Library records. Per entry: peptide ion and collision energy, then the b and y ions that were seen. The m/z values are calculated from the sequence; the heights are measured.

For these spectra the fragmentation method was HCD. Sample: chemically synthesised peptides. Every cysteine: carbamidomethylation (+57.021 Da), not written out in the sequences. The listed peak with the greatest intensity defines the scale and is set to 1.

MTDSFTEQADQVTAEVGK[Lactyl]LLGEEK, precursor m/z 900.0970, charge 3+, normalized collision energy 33
147.113(0.23) (y1)
233.095(0.15) (b2)
276.155(0.25) (y2)
348.122(0.08) (b3)
405.198(0.09) (y3)
435.154(0.10) (b4)
462.219(0.85) (y4)
575.304(0.49) (y5)
582.223(0.06) (b5)
587.322(0.31) (y10²⁺)
683.271(0.08) (b6)
688.388(0.34) (y6)
812.313(0.09) (b7)
888.504(0.18) (y7)
940.372(0.08) (b8)
945.525(1.00) (y8)
1011.409(0.10) (b9)
1044.594(0.41) (y9)
1126.436(0.10) (b10)
1132.568(0.05) (y20²⁺)
1173.636(0.34) (y10)
1244.673(0.23) (y11)
1254.494(0.12) (b11)
1345.721(0.34) (y12)
1353.563(0.09) (b12)

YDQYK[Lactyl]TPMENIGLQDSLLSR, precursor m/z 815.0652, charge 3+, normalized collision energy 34
175.119(0.17) (y1)
262.151(0.08) (y2)
279.098(0.03) (b2)
375.235(0.11) (y3)
407.156(0.16) (b3)
488.319(0.03) (y4)
570.219(0.05) (b4)
575.351(0.27) (y5)
690.378(0.22) (y6)
770.336(0.05) (b5)
818.437(0.29) (y7)
871.383(0.06) (b6)
931.521(0.11) (y8)
988.542(1.00) (y9)
1101.626(0.08) (y10)
1215.669(0.07) (y11)
1228.519(0.02) (b9)
1344.712(0.05) (y12)
1475.752(0.02) (y13)

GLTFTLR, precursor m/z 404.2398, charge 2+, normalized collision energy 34
171.113(0.29) (b2)
175.119(0.89) (y1)
288.203(0.14) (y2)
389.251(0.80) (y3)
536.319(0.58) (y4)
637.367(1.00) (y5)